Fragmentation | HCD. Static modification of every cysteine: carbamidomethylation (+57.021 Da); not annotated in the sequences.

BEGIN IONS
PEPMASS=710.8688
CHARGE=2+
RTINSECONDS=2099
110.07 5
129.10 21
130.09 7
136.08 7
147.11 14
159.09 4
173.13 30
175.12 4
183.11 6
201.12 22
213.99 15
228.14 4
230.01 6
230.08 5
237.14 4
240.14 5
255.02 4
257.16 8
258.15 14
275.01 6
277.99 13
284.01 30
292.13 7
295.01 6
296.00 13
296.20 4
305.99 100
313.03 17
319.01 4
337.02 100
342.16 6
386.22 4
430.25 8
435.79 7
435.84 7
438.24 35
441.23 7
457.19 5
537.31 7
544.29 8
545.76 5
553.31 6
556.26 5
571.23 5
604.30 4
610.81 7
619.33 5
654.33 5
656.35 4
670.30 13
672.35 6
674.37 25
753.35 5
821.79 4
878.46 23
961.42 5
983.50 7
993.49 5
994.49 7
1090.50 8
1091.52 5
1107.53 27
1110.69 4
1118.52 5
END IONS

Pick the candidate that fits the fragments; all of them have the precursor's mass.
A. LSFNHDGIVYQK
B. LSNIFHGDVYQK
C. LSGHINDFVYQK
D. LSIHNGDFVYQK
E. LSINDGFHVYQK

Option E. Matching b and y ions: 7 for A, 8 for B, 8 for C, 8 for D and 11 for E.

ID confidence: 0.99
Peak annotations: 110.07 -> imm(H) | 129.10 -> y(1)-H2O | 130.09 -> y(1)-NH3 | 136.08 -> imm(Y) | 147.11 -> y(1) | 173.13 -> a(2) | 183.11 -> b(2)-H2O | 201.12 -> b(2) | 257.16 -> y(2)-H2O | 258.15 -> y(2)-NH3 | 296.20 -> b(3)-H2O | 342.16 -> internal GFH | 438.24 -> y(3) | 441.23 -> internal GFHV | 457.19 -> internal DGFH | 537.31 -> y(4) | 610.81 -> y(10)++ | 654.33 -> y(11)++ | 674.37 -> y(5) | 878.46 -> y(7) | 983.50 -> b(9) | 993.49 -> y(8) | 1090.50 -> y(9)-NH3 | 1107.53 -> y(9)